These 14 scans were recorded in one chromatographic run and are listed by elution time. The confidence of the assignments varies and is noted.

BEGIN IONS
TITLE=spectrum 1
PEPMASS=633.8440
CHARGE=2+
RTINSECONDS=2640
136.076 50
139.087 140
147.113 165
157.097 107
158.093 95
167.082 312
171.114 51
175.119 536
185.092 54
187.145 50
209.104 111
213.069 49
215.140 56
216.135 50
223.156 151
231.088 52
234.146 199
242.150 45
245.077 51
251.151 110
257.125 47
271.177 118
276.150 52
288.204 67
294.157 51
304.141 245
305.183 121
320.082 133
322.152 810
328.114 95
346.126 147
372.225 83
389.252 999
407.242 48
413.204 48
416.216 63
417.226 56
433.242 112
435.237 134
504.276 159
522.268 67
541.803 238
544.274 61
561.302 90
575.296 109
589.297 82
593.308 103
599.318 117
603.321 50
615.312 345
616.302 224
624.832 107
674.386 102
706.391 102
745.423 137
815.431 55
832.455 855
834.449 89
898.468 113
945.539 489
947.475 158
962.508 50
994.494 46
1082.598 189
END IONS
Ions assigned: 147.113 = y1 | 157.097 = a2 | 167.082 = b2-H2O | 185.092 = b2 | 209.104 = internal AH | 216.135 = y2-H2O | 223.156 = internal HI-CO | 234.146 = y2 | 242.150 = internal LQ | 251.151 = internal HI | 257.125 = internal QQ | 294.157 = a3 | 304.141 = b3-H2O | 305.183 = y3 | 322.152 = b3 | 407.242 = a4 | 416.216 = y4-NH3 | 417.226 = b4-H2O | 433.242 = y4 | 435.237 = b4 | 522.268 = b5 | 541.803 = y10++ | 544.274 = y5-NH3 | 561.302 = y5 | 575.296 = b6-H2O | 593.308 = b6 | 674.386 = y6 | 706.391 = b7 | 745.423 = y7 | 815.431 = y8-NH3 | 832.455 = y8 | 834.449 = b8 | 945.539 = y9 | 962.508 = b9 | 1082.598 = y10
Ranking:
- [Acetyl]-AAHISALQQASK (prob. 0.80)

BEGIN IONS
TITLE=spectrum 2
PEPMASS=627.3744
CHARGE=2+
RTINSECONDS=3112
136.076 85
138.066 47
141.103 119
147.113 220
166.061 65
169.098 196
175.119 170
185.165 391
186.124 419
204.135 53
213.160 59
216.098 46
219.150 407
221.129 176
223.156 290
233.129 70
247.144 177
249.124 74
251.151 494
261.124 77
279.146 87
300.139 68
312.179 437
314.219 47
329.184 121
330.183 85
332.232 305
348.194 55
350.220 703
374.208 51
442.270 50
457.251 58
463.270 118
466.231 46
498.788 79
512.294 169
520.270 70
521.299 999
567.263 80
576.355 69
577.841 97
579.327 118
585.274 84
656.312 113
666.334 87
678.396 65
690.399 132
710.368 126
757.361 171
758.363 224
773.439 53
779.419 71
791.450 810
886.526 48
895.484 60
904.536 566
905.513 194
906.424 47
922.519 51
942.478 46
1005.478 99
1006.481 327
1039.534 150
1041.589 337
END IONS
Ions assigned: 185.165 = a2 | 186.124 = y1-H2O | 204.135 = y1 | 213.160 = b2 | 216.098 = internal TN | 223.156 = internal IH-CO | 251.151 = internal IH | 314.219 = y2-H2O | 329.184 = internal LTN | 332.232 = y2 | 350.220 = b3 | 442.270 = internal LTNL | 463.270 = y3 | 512.294 = y8-H2O++ | 521.299 = y8++ | 576.355 = y4 | 577.841 = y9++ | 678.396 = b6 | 690.399 = y5 | 773.439 = y6-H2O | 791.450 = y6 | 886.526 = y7-H2O | 904.536 = y7 | 922.519 = b8 | 1041.589 = y8
Ranking:
- VIHLTNLMKK[Carbamidomethyl] (prob. 0.45)
- VIHLTNLMK[Carbamidomethyl]K (prob. 0.25)
The site of the modification is ambiguous.

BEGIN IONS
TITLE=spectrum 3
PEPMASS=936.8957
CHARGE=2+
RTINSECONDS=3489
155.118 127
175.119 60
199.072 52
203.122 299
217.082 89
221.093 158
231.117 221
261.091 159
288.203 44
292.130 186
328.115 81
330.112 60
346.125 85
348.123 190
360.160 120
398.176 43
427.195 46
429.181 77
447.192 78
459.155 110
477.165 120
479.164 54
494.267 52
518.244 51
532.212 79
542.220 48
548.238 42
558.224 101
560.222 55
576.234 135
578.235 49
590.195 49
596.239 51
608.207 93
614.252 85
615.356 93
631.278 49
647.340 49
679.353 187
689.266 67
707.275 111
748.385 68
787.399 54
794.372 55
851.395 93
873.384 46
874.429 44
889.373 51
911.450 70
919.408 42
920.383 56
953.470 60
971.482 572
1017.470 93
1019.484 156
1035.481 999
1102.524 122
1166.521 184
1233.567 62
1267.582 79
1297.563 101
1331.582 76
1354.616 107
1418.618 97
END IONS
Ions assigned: nothing assigned
Ranking: no reliable match

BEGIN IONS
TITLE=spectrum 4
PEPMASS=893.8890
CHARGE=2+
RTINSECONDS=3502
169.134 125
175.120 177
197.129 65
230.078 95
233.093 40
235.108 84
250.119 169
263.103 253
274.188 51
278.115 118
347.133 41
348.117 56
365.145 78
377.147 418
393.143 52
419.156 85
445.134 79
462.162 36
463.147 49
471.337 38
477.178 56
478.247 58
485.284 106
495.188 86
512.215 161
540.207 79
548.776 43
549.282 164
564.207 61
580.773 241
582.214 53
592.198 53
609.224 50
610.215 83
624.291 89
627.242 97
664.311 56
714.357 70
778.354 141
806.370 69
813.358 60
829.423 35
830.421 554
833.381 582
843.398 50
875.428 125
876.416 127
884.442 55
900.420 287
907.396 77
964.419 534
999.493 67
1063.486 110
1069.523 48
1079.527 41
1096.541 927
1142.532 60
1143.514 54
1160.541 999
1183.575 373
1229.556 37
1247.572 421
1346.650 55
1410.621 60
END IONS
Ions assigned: 169.134 = internal PV-CO | 175.120 = y1 | 197.129 = internal PV | 230.078 = internal N[Deamidated]N | 235.108 = a2 | 250.119 = internal NY-CO | 263.103 = b2 | 274.188 = y2 | 278.115 = internal NY | 347.133 = internal NYS-H2O | 365.145 = internal NYS | 377.147 = b3 | 393.143 = internal N[Deamidated]NY | 478.247 = y4 | 485.284 = y5-CH4SO | 512.215 = a4 | 540.207 = b4 | 548.776 = y11-CH4SO++ | 549.282 = y5 | 580.773 = y11++ | 610.215 = b5-NH3 | 624.291 = y12++ | 627.242 = b5 | 664.311 = y6 | 714.357 = y7-CH4SO | 778.354 = y7 | 843.398 = y8-CH4SO | 900.420 = y9-CH4SO | 907.396 = y8 | 964.419 = y9 | 999.493 = y10-CH4SO | 1063.486 = y10 | 1096.541 = y11-CH4SO | 1142.532 = y11-H2O | 1143.514 = y11-NH3 | 1160.541 = y11 | 1183.575 = y12-CH4SO | 1229.556 = y12-H2O | 1247.572 = y12
Ranking:
- FN[Deamidated]NYSPVGENDAGM[Oxidation]VR (prob. 0.98)
Modifications: deamidation on N2 and oxidation on M14
Chemical formula: C75H111N21O28S
From protein: Uncharacterized protein (A0A8R2AQY1)
Organism: Bombyx mori

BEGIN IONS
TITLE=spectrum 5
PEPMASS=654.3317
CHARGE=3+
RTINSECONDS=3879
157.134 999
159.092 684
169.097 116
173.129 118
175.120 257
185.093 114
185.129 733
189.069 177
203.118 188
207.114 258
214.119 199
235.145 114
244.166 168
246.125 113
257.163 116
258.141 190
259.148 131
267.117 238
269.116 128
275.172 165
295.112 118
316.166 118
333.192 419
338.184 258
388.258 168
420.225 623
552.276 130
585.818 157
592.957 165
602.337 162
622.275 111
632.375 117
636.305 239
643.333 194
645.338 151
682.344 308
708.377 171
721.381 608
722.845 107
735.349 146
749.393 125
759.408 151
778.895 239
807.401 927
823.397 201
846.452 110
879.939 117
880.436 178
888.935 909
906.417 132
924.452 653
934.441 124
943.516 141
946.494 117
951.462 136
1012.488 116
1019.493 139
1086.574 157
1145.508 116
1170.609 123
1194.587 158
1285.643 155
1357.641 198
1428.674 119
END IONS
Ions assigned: 157.134 = a2 | 159.092 = immonium W | 185.129 = b2 | 316.166 = y2-NH3 | 333.192 = y2 | 420.225 = y3 | 585.818 = y9++ | 592.957 = y15+++ | 632.375 = y5 | 643.333 = y10++ | 721.381 = y12++ | 778.895 = y13++ | 807.401 = y14++ | 879.939 = y15-H2O++ | 880.436 = y15-H2O++ isotope | 888.935 = y15++ | 924.452 = y16++ | 1285.643 = y10
Ranking:
- IAYGDGVDK[Carbamidomethyl]HTDLVSWK (prob. 0.40)
- IAYGDGVDKH[Carbamidomethyl]TDLVSWK (prob. 0.25)
The site of the modification is ambiguous.

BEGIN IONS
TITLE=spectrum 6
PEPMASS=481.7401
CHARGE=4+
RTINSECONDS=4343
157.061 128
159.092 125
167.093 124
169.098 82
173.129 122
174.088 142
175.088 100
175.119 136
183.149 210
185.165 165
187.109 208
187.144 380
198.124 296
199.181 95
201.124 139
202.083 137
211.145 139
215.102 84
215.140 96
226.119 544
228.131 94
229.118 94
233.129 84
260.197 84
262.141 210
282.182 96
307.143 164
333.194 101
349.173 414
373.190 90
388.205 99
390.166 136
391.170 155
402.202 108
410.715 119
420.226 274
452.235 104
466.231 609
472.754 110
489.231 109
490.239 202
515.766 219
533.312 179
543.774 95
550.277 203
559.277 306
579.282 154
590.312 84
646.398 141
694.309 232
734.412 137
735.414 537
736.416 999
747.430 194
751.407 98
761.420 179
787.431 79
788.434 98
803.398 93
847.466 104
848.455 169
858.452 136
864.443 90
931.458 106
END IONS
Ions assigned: 175.088 = y3++ | 262.141 = y2 | 349.173 = y3 | 373.190 = b9+++ | 402.202 = b6++ | 466.231 = b7++ | 515.766 = b8++ | 550.277 = b9-H2O++ | 559.277 = b4 | 579.282 = y5 | 694.309 = y6 | 803.398 = b6 | 931.458 = b7
Ranking:
- LNH[Carbamidomethyl]HPFQVSIDVMSDK (prob. 0.30)
- LNHH[Carbamidomethyl]PFQVSIDVMSDK (prob. 0.30)
- [Carbamidomethyl]-LNHHPFQVSIDVMSDK (prob. 0.15)
The site of the modification is ambiguous.

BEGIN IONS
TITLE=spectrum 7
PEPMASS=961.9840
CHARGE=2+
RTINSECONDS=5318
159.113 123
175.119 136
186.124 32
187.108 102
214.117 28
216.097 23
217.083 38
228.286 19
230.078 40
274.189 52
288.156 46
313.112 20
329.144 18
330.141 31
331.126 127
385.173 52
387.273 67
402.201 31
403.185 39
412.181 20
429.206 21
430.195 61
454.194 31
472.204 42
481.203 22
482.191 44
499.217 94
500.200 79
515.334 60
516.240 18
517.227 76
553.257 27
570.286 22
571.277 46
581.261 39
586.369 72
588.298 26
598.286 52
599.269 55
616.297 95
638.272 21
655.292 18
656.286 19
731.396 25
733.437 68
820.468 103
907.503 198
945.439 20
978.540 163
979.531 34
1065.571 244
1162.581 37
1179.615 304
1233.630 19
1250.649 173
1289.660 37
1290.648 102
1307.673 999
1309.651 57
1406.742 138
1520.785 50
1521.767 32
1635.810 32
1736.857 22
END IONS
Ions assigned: 159.113 = a2 | 175.119 = y1 | 186.124 = internal NV-CO | 187.108 = b2 | 214.117 = internal NV | 217.083 = internal TN[Deamidated] | 230.078 = internal N[Deamidated]N | 274.189 = y2 | 288.156 = b3 | 329.144 = internal N[Deamidated]NV | 330.141 = internal GANS | 331.126 = internal TN[Deamidated]N | 385.173 = b4-H2O | 387.273 = y3 | 403.185 = b4 | 430.195 = internal VTN[Deamidated]N | 499.217 = b5-H2O | 500.200 = b5-NH3 | 515.334 = y4 | 517.227 = b5 | 586.369 = y5 | 588.298 = a6 | 598.286 = b6-H2O | 599.269 = b6-NH3 | 616.297 = b6 | 656.286 = b7-NH3 | 733.437 = y6 | 820.468 = y7 | 907.503 = y8 | 978.540 = y9 | 1065.571 = y10 | 1162.581 = y11-NH3 | 1179.615 = y11 | 1233.630 = y12-NH3 | 1250.649 = y12 | 1289.660 = y13-H2O | 1290.648 = y13-NH3 | 1307.673 = y13 | 1406.742 = y14 | 1520.785 = y15 | 1635.810 = y16 | 1736.857 = y17
Ranking:
- SVTN[Deamidated]NVGANSASSFAQLVR (prob. 0.95)
Modifications: deamidation on N4
Chemical formula: C80H131N25O30

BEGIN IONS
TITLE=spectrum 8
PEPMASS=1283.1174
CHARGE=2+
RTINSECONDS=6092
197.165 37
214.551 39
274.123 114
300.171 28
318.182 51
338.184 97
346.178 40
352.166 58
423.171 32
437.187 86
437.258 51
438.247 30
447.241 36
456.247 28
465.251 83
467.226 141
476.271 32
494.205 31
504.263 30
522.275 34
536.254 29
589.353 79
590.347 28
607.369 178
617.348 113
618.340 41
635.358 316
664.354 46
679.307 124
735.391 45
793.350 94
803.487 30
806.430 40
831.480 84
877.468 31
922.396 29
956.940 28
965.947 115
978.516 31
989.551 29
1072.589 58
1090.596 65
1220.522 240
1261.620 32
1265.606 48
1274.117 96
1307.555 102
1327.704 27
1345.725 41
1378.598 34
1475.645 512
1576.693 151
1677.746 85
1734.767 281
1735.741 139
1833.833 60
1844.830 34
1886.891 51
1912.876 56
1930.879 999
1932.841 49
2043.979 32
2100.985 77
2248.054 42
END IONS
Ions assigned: 300.171 = b2-H2O | 318.182 = b2 | 338.184 = y2 | 352.166 = internal FFG | 437.258 = a3 | 447.241 = b3-H2O | 456.247 = internal PVGTT | 465.251 = b3 | 467.226 = y3 | 504.263 = b4-H2O | 522.275 = b4 | 617.348 = b5-H2O | 635.358 = b5 | 664.354 = b13-H2O++ | 679.307 = y5 | 793.350 = y6 | 803.487 = a7 | 831.480 = b7 | 922.396 = y7 | 956.940 = y18-H2O++ | 965.947 = y18++ | 989.551 = b9 | 1072.589 = b10-H2O | 1090.596 = b10 | 1220.522 = y10 | 1274.117 = prec-H2O++ | 1307.555 = y11 | 1327.704 = b13-H2O | 1345.725 = b13 | 1378.598 = y12 | 1475.645 = y13 | 1576.693 = y14 | 1677.746 = y15 | 1734.767 = y16 | 1833.833 = y17 | 1912.876 = y18-H2O | 1930.879 = y18 | 2043.979 = y19 | 2100.985 = y20 | 2248.054 = y21
Ranking:
- [Acetyl]-KFFGLPVGTTPASPSNENPDEYR (prob. 0.90)
Modifications: acetylation on the N-terminus
Chemical formula: C115H169N29O38
From protein: Transferrin (692564, O97158)
Organism: Bombyx mori

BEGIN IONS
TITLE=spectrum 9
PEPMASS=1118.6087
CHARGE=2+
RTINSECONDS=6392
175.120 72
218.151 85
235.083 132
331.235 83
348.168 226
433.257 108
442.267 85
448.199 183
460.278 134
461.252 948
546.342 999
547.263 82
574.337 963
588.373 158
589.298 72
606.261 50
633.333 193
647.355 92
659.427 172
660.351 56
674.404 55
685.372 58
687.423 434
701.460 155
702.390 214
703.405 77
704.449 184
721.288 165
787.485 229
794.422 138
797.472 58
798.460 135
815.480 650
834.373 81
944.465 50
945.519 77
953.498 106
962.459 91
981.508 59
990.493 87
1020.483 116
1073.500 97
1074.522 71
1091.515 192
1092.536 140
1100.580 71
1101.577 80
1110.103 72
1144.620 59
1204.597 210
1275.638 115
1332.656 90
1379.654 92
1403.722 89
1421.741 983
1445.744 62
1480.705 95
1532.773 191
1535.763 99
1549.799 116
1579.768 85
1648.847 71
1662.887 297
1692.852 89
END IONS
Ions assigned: 218.151 = y2 | 235.083 = internal D[Dehydrated]H | 331.235 = y3 | 348.168 = internal LD[Dehydrated]H | 433.257 = a4 | 442.267 = y4-H2O | 460.278 = y4 | 461.252 = b4 | 546.342 = a5 | 574.337 = b5 | 588.373 = y5 | 606.261 = internal PTMFE | 659.427 = a6 | 687.423 = b6 | 701.460 = y6 | 721.288 = internal PTMFED | 787.485 = a7 | 797.472 = b7-H2O | 798.460 = b7-NH3 | 815.480 = b7 | 953.498 = b16++ | 1110.103 = prec-NH3++ | 1144.620 = b10 | 1421.741 = y12 | 1532.773 = y13-NH3 | 1535.763 = b13 | 1549.799 = y13 | 1648.847 = b14 | 1662.887 = y14
Ranking:
- LLD[Dehydrated]HILQPTMFEDIKEIAK (prob. 0.85)
Modifications: dehydration on D3
Chemical formula: C103H166N24O29S

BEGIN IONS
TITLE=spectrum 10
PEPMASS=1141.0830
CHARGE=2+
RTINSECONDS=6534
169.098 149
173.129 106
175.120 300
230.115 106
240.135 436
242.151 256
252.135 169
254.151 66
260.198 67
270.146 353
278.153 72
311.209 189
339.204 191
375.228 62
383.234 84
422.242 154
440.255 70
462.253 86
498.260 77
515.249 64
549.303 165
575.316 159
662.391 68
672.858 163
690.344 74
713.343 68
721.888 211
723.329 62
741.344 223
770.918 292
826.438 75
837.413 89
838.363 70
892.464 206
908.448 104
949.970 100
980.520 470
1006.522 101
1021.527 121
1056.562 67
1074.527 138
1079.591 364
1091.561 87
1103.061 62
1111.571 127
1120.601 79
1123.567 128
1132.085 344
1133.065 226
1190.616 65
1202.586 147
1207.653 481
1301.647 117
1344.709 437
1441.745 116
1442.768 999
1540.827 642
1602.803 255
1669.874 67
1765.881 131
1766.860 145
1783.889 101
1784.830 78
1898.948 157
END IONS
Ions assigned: 175.120 = y1 | 242.151 = a2 | 252.135 = b2-H2O | 270.146 = b2 | 383.234 = b3 | 498.260 = b4 | 549.303 = y5 | 662.391 = y6 | 672.858 = y12++ | 723.329 = b6-H2O | 741.344 = b6 | 770.918 = y14++ | 826.438 = y15-H2O++ | 892.464 = y16++ | 949.970 = y17++ | 980.520 = y9 | 1006.522 = y18++ | 1074.527 = b9 | 1079.591 = y10 | 1132.085 = prec-H2O++ | 1190.616 = y11-NH3 | 1202.586 = b10 | 1207.653 = y11 | 1301.647 = b11 | 1344.709 = y12 | 1540.827 = y14 | 1669.874 = y15 | 1898.948 = y17
Ranking:
- [Acetyl]-NLLDNEPVHQVGNFISSSLR (prob. 0.55)

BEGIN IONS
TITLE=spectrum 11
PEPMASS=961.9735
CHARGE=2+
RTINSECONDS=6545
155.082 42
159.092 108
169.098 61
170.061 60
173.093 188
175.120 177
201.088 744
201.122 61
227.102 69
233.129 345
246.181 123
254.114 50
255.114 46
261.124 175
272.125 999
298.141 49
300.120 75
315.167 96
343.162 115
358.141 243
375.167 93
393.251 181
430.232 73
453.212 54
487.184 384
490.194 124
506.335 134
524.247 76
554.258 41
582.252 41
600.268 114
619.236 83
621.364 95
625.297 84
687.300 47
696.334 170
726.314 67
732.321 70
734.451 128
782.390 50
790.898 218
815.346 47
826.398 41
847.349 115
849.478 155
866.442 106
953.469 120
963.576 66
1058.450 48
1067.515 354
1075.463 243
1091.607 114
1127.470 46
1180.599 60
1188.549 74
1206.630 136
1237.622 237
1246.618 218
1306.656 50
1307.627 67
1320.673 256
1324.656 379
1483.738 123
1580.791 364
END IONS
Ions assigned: 169.098 = internal AP | 173.093 = a2 | 201.088 = b2 | 233.129 = internal PY-CO | 246.181 = y2 | 254.114 = b3-H2O | 261.124 = internal PY | 272.125 = b3 | 315.167 = a4 | 343.162 = b4 | 375.167 = internal PYN | 393.251 = y3 | 490.194 = internal PYNN[Deamidated] | 506.335 = y4 | 619.236 = internal PYNN[Deamidated]E | 621.364 = y5 | 732.321 = internal PYNN[Deamidated]EL | 734.451 = y6 | 782.390 = y13-NH3++ | 790.898 = y13++ | 849.478 = y7 | 953.469 = prec-NH3++ | 1091.607 = y9 | 1206.630 = y10 | 1320.673 = y11 | 1483.738 = y12 | 1580.791 = y13
Ranking:
- AEAAPYNN[Deamidated]ELDLDIFVK (prob. 0.98)
Modifications: deamidation on N8
Chemical formula: C87H131N19O30

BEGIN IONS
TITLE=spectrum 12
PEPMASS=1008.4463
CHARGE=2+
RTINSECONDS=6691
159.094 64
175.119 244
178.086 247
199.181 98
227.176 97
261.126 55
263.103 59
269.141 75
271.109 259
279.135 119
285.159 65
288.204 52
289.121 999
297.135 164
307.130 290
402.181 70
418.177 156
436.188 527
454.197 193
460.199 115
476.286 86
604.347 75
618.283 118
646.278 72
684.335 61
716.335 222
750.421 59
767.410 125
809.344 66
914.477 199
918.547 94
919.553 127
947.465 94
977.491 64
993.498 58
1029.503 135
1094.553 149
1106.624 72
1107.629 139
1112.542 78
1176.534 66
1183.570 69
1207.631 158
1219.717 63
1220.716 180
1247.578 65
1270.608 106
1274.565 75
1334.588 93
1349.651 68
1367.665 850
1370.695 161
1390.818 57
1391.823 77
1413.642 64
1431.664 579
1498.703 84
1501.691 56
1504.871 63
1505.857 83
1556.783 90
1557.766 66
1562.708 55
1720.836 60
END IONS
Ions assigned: 175.119 = y1 | 178.086 = a1 | 263.103 = internal DF | 279.135 = a2 | 288.204 = y2 | 289.121 = b2-H2O | 307.130 = b2 | 436.188 = b3-H2O | 454.197 = b3 | 476.286 = y4 | 604.347 = y5 | 684.335 = y12-CH4SO++ | 716.335 = y12++ | 767.410 = y6 | 914.477 = y7 | 1029.503 = y8 | 1112.542 = y9-CH4SO | 1176.534 = y9 | 1247.578 = y10 | 1270.608 = y11-CH4SO | 1367.665 = y12-CH4SO | 1413.642 = y12-H2O | 1431.664 = y12 | 1498.703 = y13-CH4SO | 1562.708 = y13
Ranking:
- [Acetyl]-YTFMPSAM[Oxidation]DFYQTSLR (prob. 0.85)
Modifications: acetylation on the N-terminus and oxidation on M8
Chemical formula: C91H130N20O28S2

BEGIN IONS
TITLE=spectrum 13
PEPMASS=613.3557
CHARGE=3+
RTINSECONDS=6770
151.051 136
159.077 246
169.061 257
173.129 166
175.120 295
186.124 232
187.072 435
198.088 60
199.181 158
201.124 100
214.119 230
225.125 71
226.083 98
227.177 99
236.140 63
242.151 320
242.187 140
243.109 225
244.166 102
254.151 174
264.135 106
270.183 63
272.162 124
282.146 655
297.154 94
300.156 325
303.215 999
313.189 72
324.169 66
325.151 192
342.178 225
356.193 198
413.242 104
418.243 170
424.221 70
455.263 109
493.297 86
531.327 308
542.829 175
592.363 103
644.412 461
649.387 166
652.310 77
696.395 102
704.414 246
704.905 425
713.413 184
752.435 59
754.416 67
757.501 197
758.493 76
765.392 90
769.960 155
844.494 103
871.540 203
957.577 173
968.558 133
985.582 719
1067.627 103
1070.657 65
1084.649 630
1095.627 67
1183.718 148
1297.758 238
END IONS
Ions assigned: 159.077 = a2 | 169.061 = b2-H2O | 173.129 = internal SI-CO | 175.120 = y1 | 186.124 = internal NV-CO | 187.072 = b2 | 199.181 = internal II-CO | 201.124 = internal SI | 214.119 = internal NV | 227.177 = internal II | 242.151 = internal IQ | 243.109 = internal QN | 272.162 = a3 | 282.146 = b3-H2O | 300.156 = b3 | 303.215 = y2 | 313.189 = internal NVV | 342.178 = internal QNV | 356.193 = internal IQN | 413.242 = b4 | 418.243 = y3 | 455.263 = internal IQNV | 493.297 = y8++ | 531.327 = y4 | 542.829 = y9++ | 592.363 = y10++ | 644.412 = y5 | 649.387 = y11++ | 704.414 = y12-H2O++ | 704.905 = y12-NH3++ | 713.413 = y12++ | 754.416 = b7 | 757.501 = y6 | 769.960 = y13++ | 871.540 = y7 | 968.558 = y8-NH3 | 985.582 = y8 | 1067.627 = y9-NH3 | 1084.649 = y9 | 1183.718 = y10 | 1297.758 = y11
Ranking:
- [Acetyl]-GSIIQNVVNNLIIDKR (prob. 0.85)
Modifications: acetylation on the N-terminus
Chemical formula: C80H140N24O25

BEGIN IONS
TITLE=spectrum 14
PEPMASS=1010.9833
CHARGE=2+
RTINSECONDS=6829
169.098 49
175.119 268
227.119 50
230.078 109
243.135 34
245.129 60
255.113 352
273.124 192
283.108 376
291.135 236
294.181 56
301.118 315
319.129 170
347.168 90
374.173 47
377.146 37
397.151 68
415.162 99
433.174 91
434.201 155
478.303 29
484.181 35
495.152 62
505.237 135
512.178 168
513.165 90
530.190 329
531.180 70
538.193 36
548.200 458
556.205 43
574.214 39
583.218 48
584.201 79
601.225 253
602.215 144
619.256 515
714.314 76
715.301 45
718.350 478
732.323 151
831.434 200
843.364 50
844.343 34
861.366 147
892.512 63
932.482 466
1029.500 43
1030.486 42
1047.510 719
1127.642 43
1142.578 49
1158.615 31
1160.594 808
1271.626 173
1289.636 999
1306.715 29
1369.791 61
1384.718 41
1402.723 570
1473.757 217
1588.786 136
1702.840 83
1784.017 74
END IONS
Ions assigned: 175.119 = y1 | 230.078 = internal ND | 243.135 = internal LE | 273.124 = y2-NH3 | 291.135 = a2 | 301.118 = b2-H2O | 319.129 = b2 | 347.168 = y3 | 377.146 = internal FND | 415.162 = b3-H2O | 433.174 = b3 | 434.201 = y4 | 505.237 = y5 | 530.190 = b4-H2O | 548.200 = b4 | 601.225 = b5-H2O | 602.215 = b5-NH3 | 714.314 = b6-H2O | 715.301 = b6-NH3 | 718.350 = y7 | 732.323 = b6 | 831.434 = y8 | 844.343 = b7-NH3 | 861.366 = b7 | 932.482 = y9 | 1029.500 = y10-H2O | 1030.486 = y10-NH3 | 1047.510 = y10 | 1142.578 = y11-H2O | 1160.594 = y11 | 1271.626 = y12-H2O | 1289.636 = y12 | 1384.718 = y13-H2O | 1402.723 = y13 | 1473.757 = y14 | 1588.786 = y15 | 1702.840 = y16
Ranking:
- [Acetyl]-EFNDALELDTIVNASGDR (prob. 0.30)

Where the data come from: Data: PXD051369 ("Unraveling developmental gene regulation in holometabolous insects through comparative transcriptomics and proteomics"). The origin of the sample is Bombyx mori. Digestion protease: trypsin. Tandem mass spectra were obtained on Orbitrap Exploris 480 by means of HCD fragmentation.